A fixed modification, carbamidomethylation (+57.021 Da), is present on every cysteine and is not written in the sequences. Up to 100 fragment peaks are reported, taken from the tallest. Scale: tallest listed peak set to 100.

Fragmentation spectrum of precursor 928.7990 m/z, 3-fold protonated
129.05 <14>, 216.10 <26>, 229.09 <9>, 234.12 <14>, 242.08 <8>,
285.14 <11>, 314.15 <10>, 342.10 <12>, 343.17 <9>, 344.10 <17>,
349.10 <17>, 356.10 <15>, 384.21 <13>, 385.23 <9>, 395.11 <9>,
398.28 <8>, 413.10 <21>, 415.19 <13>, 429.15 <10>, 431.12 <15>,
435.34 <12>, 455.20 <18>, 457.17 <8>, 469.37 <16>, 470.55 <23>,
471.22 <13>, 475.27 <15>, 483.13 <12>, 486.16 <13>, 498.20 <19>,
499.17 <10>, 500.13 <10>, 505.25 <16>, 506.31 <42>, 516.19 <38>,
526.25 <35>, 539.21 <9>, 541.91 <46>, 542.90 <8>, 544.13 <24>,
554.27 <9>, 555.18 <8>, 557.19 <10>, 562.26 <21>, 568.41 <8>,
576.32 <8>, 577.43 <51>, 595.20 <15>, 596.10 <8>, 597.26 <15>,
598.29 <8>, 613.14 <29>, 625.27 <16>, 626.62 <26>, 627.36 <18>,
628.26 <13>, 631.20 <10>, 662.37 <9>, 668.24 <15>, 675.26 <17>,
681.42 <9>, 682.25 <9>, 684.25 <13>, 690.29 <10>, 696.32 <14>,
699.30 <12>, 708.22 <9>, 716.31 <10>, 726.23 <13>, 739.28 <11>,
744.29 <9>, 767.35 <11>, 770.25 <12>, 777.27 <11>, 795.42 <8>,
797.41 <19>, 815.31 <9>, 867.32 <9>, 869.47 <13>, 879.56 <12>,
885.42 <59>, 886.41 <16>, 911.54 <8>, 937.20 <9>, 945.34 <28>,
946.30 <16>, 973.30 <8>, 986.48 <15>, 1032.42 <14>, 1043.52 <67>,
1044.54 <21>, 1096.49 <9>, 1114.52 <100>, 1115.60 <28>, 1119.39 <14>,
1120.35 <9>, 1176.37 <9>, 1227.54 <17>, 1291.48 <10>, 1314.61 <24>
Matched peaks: 1114.52 y26^2+; 1043.52 y24^2+; 577.43 b14^2+; 541.91 b13^2+; 506.31 b12^2+; 945.34 y10; 216.10 b2 or y2-H2O; 349.10 y3; 344.10 b3; 505.25 y5; 946.30 y10 iso1; 1032.42 y11; 1119.39 y12; 129.05 y1-H2O; 234.12 y2; 415.19 b4; 486.16 b5; 869.47 b10; 770.25 b9; 699.30 b8; 777.27 y8; 557.19 b6; 690.29 y7; 1291.48 y14; 1176.37 y13; 1120.35 y12 iso1; 662.37 b16^2+; 539.21 b6-H2O; 576.32 y6; 398.28 b4-NH3
Plausible peptides:
1) SQQAAAAAAVAAAAVAVAN(+0.98)GSSPASNAGVDSK	0.95
Molecular formula: C114H190N36O45 | Theoretical neutral mass: 2783.3686 Da | Precursor mass error: +2.4 ppm | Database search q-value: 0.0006 | Precursor neutral mass: 2783.375 Da | Stretches of unproven order: S1-Q3, V15-A16, V17-A18, P23-A24, G28-V29, S31-K32

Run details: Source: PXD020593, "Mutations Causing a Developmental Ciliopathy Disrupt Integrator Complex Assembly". The study covers Drosophila melanogaster and Homo sapiens. Sample details: strain: S2. The sample was digested using trypsin. Source instrument: Orbitrap Fusion. The fragment scans are low resolution (about ±0.5 m/z).